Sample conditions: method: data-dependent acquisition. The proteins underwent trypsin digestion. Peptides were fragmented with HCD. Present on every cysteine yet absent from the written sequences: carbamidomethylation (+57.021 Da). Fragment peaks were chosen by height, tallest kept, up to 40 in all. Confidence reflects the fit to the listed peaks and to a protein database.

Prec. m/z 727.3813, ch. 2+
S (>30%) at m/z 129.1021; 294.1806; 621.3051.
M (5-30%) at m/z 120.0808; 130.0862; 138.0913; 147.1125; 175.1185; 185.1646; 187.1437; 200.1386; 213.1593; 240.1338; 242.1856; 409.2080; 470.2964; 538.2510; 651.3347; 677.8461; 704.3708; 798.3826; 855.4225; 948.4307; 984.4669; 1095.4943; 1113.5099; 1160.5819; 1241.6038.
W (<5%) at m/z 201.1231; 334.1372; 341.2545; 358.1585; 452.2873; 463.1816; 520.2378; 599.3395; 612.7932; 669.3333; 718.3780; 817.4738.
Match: VLKEEGFIEDFK
Est. probability: 99%
Other contenders: -
Monoisotopic mass: 1452.7500 Da | Precursor error: -1.4 ppm | Neutral mass: 1452.748 Da | Cleavage: one end was not made by the enzyme | Order taken from the database: G6-F7
Peak identities: immonium F = 120.0808; y1-H2O = 129.1021; y1-NH3 = 130.0862; y1 = 147.1125; a2 = 185.1646; b2 = 213.1593; int(LK) = 242.1856; y2 = 294.1806; int(EGF) = 334.1372; b3 = 341.2545; int(IED) = 358.1585; y3 = 409.2080; b4-H2O = 452.2873; int(EEGF) = 463.1816; b4 = 470.2964; y4-H2O = 520.2378; y4 = 538.2510; b5 = 599.3395; y10-NH3^2 = 612.7932; y10^2 = 621.3051; y5 = 651.3347; y11-NH3^2 = 669.3333; y11^2 = 677.8461; p-H2O^2 = 718.3780; y7 = 855.4225; y8 = 984.4669; y9-H2O = 1095.4943; y9 = 1113.5099; b10 = 1160.5819; y10 = 1241.6038